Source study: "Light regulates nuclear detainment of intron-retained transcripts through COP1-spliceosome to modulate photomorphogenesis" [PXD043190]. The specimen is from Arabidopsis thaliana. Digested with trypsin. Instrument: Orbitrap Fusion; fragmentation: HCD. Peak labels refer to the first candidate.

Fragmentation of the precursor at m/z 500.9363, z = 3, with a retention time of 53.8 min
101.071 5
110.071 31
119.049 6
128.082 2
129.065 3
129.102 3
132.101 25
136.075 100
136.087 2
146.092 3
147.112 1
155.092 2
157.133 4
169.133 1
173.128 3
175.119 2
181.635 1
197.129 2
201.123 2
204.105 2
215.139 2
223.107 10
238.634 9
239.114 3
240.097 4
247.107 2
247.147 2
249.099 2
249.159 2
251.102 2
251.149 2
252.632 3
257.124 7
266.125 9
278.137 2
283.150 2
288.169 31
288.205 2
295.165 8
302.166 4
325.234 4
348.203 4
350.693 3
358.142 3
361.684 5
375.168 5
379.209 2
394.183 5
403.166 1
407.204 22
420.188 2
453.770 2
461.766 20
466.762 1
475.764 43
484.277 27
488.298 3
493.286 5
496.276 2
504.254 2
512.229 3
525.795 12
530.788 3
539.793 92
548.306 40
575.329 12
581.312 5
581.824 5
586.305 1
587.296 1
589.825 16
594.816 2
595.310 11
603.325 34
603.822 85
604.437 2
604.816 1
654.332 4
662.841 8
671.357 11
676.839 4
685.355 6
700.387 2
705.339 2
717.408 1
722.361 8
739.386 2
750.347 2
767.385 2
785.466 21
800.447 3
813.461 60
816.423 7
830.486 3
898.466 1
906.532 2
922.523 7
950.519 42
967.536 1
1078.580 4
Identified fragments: Q immonium at 101.071; H immonium at 110.071; y1 at 132.101; Y immonium at 136.075; internal-PV-CO at 169.133; internal-PV at 197.129; b3^2 at 204.105; a2 at 223.107; b2 at 251.102; internal-LH at 251.149; b4^2 at 252.632; internal-QQ at 257.124; internal-HQ at 266.125; y2 at 295.165; b5^2 at 302.166; internal-PLH at 348.203; b6^2 at 350.693; a3 at 379.209; internal-HQQ at 394.183; b3 at 407.204; internal-QQY at 420.188; b8-H2O^2 at 466.762; b8^2 at 475.764; b4 at 504.254; b9-H2O^2 at 530.788; b9^2 at 539.793; a5 at 575.329; b10-H2O^2 at 594.816; b10-NH3^2 at 595.310; b5 at 603.325; b10^2 at 603.822; b11-NH3^2 at 676.839; b11^2 at 685.355; internal-PLHQQY at 767.385; a7 at 785.466; b7 at 813.461; a8 at 922.523; b8 at 950.519; b9 at 1078.580
ID: SYRPVPLHQQYI (99%)
Modified residues: none
Formula: C70H105N19O18
Precursor mass error: -0.9 ppm
Matched intensity: 68%
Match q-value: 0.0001
Termini: one end was not made by the enzyme